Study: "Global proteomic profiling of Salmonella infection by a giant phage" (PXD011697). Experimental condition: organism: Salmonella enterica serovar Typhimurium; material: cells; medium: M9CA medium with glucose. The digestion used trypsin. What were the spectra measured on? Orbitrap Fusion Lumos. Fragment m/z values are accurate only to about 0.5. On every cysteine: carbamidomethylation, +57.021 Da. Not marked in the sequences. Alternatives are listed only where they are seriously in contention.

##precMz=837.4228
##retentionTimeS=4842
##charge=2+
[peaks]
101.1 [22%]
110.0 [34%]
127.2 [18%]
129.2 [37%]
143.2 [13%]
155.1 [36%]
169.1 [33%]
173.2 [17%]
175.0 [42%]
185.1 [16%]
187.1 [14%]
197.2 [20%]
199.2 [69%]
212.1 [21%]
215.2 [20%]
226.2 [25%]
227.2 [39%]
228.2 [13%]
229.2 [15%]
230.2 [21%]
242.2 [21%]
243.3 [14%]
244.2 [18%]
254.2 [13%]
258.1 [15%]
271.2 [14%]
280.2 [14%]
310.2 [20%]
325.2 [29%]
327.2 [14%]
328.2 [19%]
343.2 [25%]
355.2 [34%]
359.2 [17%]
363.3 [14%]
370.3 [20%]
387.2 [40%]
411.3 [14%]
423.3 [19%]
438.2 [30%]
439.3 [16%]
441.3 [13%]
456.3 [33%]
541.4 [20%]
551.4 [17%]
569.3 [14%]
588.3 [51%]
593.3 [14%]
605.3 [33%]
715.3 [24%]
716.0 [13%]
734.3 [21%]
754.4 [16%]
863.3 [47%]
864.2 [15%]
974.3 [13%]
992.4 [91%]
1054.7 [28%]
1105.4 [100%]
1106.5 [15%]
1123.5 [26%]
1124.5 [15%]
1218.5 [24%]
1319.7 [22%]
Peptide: LLQTLIEEEW[Dioxidation]PDR
Assignment confidence: low
Close rivals: LLQTLLEEEW[Dioxidation]PDR, very low
Peaks accounted for for the first candidate: 175.0 y1 | 199.2 a2 | 227.2 b2 | 327.2 a3 | 355.2 b3 | 387.2 y3 | 438.2 b4-18 | 456.3 b4 | 541.4 a5 | 551.4 b5-18 | 569.3 b5 | 605.3 y4 | 734.3 y5 | 863.3 y6 | 864.2 y6 isotope | 974.3 y7-18 | 992.4 y7 | 1105.4 y8 | 1106.5 y8 isotope | 1218.5 y9 | 1319.7 y10